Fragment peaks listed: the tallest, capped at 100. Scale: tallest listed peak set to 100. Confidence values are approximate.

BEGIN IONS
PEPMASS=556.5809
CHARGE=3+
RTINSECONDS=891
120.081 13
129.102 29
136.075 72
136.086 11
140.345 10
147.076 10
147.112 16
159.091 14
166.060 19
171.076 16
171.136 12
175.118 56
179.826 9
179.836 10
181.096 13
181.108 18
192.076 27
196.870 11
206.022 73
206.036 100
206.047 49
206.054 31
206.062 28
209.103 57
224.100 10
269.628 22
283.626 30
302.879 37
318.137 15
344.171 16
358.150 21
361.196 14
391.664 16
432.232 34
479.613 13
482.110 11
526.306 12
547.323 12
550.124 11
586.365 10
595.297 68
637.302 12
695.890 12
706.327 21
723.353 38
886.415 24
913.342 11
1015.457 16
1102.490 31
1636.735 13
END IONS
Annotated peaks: 175.118 (y1+); 361.196 (y2+); 432.232 (y3+); 595.297 (y4+); 723.353 (y5+); 886.415 (y6+); 1015.457 (y7+); 1102.490 (y8+); 209.103 (b2+); 283.626 (b5++); 391.664 (b7++); 706.327 (y5-NH3+); 318.137 (b6-H2O++); 181.108 (a2+); 344.171 (a3+); 358.150 (int HYG); 136.075 (immonium Y); 159.091 (immonium W)
Ranking: {"AHYGHSEYQYAWR": "secure, 99%"}
Modified residues: none | Formula: C77H98N22O21 | Theoretical neutral mass: 1666.7277 Da | Mass error: -4.1 ppm | Share of listed intensity explained: 45% | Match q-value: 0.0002 | From protein: Plakophilin-2 (Pkp2, Q9CQ73) | Species: Mus musculus | Precursor neutral mass: 1666.721 Da

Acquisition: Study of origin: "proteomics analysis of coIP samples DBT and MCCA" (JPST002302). The sample originates from Mus musculus. The sample: genotype: wild type; treatment: anti-DBT antibody pull-down. The proteins underwent trypsin digestion. Acquisition details: instrument Q Exactive, fragmentation HCD.